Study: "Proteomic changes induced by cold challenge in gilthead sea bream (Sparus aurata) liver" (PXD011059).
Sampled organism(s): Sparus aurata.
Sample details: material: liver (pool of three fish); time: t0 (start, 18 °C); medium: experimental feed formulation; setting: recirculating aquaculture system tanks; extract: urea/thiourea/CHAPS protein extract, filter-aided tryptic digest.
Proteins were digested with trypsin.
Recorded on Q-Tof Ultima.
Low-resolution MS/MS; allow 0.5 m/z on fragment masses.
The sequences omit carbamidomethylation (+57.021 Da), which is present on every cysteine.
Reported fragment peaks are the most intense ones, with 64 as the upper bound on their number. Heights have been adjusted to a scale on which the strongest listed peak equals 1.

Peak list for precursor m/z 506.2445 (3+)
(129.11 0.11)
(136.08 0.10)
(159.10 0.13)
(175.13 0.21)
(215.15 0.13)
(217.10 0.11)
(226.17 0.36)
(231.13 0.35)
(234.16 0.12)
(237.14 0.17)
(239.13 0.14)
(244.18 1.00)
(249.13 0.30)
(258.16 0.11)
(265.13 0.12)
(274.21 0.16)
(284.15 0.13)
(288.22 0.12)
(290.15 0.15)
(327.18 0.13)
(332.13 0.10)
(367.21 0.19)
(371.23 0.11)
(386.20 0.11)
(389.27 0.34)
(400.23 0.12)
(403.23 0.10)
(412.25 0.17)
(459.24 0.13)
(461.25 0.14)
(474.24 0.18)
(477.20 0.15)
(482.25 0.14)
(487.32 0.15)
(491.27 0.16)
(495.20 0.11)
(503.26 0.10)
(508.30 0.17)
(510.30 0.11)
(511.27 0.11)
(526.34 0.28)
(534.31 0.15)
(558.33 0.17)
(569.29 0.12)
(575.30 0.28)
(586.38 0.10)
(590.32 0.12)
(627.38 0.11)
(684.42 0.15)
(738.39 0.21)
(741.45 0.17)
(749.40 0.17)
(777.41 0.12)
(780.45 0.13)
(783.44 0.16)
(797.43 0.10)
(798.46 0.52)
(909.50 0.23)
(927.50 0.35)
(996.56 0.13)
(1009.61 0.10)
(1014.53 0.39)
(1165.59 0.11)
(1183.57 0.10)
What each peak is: 798.46 is y8 | 1014.53 is y10 | 927.50 is y9 | 389.27 is y3 | 526.34 is y4 | 909.50 is y9-H2O | 175.13 is y1 | 741.45 is y7 | 487.32 is b10-H2O 2+ | 684.42 is y6 | 780.45 is y8-H2O | 159.10 is imm. W | 996.56 is y10-H2O | 288.22 is y2 | 590.32 is b5 | 627.38 is y5 | 371.23 is y7 2+ or y3-H2O | 503.26 is b4 | 1183.57 is y11-NH3
First choice: KGMWSEGGGTHTIR, probability 99%
Modifications: none
Mass error: -8.9 ppm
Intensity explained: 33%
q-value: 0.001
Taxon: Sparus aurata
Neutral mass: 1515.712 Da
Residues whose order the peaks leave open: K1-W4